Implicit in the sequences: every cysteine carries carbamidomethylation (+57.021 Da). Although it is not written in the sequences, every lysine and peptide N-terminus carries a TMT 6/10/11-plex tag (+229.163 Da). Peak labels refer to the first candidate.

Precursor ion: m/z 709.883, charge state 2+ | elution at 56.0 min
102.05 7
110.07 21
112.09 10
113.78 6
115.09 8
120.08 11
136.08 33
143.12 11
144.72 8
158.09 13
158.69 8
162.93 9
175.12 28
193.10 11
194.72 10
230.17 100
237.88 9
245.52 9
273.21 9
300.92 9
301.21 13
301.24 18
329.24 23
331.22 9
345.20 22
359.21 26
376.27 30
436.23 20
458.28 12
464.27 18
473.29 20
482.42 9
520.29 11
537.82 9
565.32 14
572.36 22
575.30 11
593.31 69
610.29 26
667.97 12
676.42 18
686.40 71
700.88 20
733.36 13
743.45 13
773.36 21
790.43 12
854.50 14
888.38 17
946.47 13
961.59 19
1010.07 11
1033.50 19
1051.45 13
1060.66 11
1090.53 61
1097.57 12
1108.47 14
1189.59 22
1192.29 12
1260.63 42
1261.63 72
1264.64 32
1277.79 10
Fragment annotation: 175.12 [y1 +R]; 436.23 [y3 +NF]; 733.36 [y6 +PAE]; 946.47 [y8 +VN]; 1033.50 [y9 +S]; 1090.53 [y10 +G]; 329.24 [b1 +V]; 473.29 [b3 +GS]; 572.36 [b4 +V]; 686.40 [b5 +N]; 854.50 [b7 +PA]; 158.09 [y1-NH3]; 301.24 [a1]; 700.88 [prec-H2O(2+)]; 102.05 [immonium E]; 112.09 [immonium R-NH3]; 120.08 [immonium F]; 230.17 [tag ion]
Peptide: VGSVNPAENFR (0.99)
Mods: only the fixed ones | Elemental formula: C59[13C]4H100N17[15N]O19 | Monoisotopic mass: 1417.7517 Da | Intensity explained: 37% | Bonds covered: 8 of 10 | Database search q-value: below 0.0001 | From protein: X-ray repair cross-complementing protein 5 (XRCC5, A0ABI7YKN4) | Measured neutral mass: 1417.751 Da | Residues whose order the peaks leave open: P6-A7, N9-F10

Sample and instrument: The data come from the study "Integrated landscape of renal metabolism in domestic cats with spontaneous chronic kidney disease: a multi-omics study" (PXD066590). The sample analysed here came from Felis catus. Experimental condition: material: kidney cortex. Digestion was done with trypsin. The instrument used was Orbitrap Fusion Lumos.